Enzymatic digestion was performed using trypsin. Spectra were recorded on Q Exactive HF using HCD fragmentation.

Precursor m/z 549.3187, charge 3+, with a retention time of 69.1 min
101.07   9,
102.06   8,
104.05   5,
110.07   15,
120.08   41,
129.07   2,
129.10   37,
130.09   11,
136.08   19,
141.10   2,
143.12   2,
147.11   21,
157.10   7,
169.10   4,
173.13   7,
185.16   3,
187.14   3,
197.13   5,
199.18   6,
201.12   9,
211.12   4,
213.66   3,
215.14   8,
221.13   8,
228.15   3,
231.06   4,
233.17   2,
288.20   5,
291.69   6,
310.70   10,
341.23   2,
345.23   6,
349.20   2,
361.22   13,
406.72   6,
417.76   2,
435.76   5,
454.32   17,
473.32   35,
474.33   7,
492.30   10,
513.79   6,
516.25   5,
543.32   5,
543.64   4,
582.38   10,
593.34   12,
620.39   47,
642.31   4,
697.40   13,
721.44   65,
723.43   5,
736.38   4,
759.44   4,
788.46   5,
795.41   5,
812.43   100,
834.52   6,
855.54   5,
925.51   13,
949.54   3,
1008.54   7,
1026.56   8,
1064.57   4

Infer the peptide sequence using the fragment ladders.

The 3+ precursor ion, m/z 549.3187, has neutral mass 1644.934 Da.

y series, read from the C-terminus, beginning at water plus a proton (19.018):
y1 147.11: +128.09 = K
y(n) 473.32: +326.21 = a gap that this step does not resolve
y(n) 620.39: +147.07 = F
y(n) 721.44: +101.05 = T
y(n) 834.52: +113.08 = L/I
y(n) 949.54: +115.02 = D
y(n) 1064.57: +115.03 = D
From the last y ion up to MH+: 581.37 = a gap that this step does not resolve

b series read N-terminus first; origin at a proton (1.007):
b2 228.15: +227.14 = a gap, perhaps A + R, or L/I + N, or Q + V
b3 341.23: +113.08 = L/I
b4 454.32: +113.09 = L/I
b5 582.38: +128.06 = Q
b6 697.40: +115.02 = D
b7 812.43: +115.03 = D
b8 925.51: +113.08 = L/I
b9 1026.56: +101.05 = T

The steps fix {227.14}LLQDDLTF{326.21}K, where a mass stands for residues that they leave open. Read L as L or I.

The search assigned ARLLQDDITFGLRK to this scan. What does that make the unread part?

227.14 Da is AR, whose residues add up to 227.138.
326.21 Da is GLR, whose residues add up to 326.207.
Whole peptide: calculated 1644.931 Da, measured 1644.934.

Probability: 99%
Assigned peaks: 101.07 imm. Q | 120.08 imm. F | 129.10 y1-H2O+ | 130.09 y1-NH3+ | 147.11 y1+ | 187.14 IT-CO internal | 197.13 IT-H2O internal | 211.12 b2-NH3+ | 215.14 IT internal | 228.15 b2+ | 231.06 DD internal | 291.69 b5++ | 310.70 y5++ | 341.23 b3+ | 349.20 b6++ | 361.22 y6++ | 406.72 b7++ | 417.76 y7++ | 454.32 b4+ | 473.32 y4+ | 513.79 b9++ | 543.32 precursor-H2O+++ | 543.64 precursor-NH3+++ | 582.38 b5+ | 620.39 y5+ | 697.40 b6+ | 721.44 y6+ | 795.41 b7-NH3+ | 812.43 b7+ | 834.52 y7+ | 925.51 b8+ | 949.54 y8+ | 1008.54 b9-H2O+ | 1026.56 b9+ | 1064.57 y9+